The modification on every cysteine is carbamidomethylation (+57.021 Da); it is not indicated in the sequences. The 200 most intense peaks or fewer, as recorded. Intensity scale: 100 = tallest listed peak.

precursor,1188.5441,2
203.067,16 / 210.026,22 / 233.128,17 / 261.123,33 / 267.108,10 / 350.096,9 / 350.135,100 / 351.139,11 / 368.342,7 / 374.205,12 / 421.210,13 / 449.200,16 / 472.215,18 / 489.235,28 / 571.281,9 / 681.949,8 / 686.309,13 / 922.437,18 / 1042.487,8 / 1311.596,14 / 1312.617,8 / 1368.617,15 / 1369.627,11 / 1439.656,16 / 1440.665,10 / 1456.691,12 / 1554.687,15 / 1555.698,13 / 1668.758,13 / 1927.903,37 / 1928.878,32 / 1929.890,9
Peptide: SDFVPYLDAGPYEHVDVSTQH, 99%
PTMs: none; Error: +1.3 ppm; Backbone bonds with an ion: 11 of 20; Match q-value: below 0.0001; Protein's organism: Leishmania tarentolae; Measured neutral mass: 2375.074 Da; Residues the ladder does not order: S1-D2, P5-L7, P11-E13, H14-V15, S18-H21
Peak assignments: b2 = 203.067, int PY-CO = 233.128, int PY = 261.123, y2-NH3 = 267.108, b3 = 350.135, b3 iso1 = 351.139, int PYL = 374.205, a4 = 421.210, b4 = 449.200, y4 = 472.215, int PYLD = 489.235, y5 = 571.281, y6 = 686.309, y8 = 922.437, y11 = 1311.596, y12 = 1368.617, y12 iso1 = 1369.627, y13 = 1439.656, y13 iso1 = 1440.665, y14 = 1554.687, y14 iso1 = 1555.698

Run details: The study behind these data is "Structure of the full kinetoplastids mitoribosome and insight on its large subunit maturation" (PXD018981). Species listed for the study: Leishmania tarentolae and Trypanosoma cruzi cruzi. Enzyme: trypsin. Spectra from Q Exactive, fragmentation method HCD.